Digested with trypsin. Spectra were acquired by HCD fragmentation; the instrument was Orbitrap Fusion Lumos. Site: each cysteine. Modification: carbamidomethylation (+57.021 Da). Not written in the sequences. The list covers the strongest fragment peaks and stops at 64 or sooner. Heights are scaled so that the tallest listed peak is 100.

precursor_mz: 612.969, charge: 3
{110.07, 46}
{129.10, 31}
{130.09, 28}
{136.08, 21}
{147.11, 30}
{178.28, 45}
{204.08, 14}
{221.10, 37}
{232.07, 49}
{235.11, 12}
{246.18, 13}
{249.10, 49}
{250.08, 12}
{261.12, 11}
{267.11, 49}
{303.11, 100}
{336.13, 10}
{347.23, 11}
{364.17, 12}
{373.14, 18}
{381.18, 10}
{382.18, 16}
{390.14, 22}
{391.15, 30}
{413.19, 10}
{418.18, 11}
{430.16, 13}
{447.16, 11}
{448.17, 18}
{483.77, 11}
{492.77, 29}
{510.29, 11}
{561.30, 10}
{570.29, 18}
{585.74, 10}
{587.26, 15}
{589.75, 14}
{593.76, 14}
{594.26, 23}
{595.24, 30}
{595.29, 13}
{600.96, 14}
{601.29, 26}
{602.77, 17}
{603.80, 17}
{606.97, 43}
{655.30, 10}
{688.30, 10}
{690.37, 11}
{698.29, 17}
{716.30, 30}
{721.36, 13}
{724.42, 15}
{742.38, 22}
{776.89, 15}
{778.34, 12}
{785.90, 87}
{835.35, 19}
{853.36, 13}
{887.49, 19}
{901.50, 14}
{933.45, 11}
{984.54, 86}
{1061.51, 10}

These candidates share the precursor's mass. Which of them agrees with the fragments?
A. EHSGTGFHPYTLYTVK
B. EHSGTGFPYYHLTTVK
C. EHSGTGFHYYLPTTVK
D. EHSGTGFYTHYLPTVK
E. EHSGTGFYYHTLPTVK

EHSGTGFHPYTLYTVK (A).

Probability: 99%
Marked peaks: H immonium (110.07); y1-18 (129.10); y1-17 (130.09); Y immonium (136.08); y1 (147.11); y2 (246.18); b2-18 (249.10); PY internal (261.12); b2 (267.11); b3-18 (336.13); y3 (347.23); b8-18^2+ (418.18); y8-18^2+ (483.77); y8^2+ (492.77); y4 (510.29); y9^2+ (561.30); parent-18^3+ (606.97); b12-18^2+ (655.30); a7 (688.30); b7-18 (698.29); b7 (716.30); y6 (724.42); y13^2+ (742.38); y14-18^2+ (776.89); y14^2+ (785.90); b8-18 (835.35); b8 (853.36); y7 (887.49); y8 (984.54)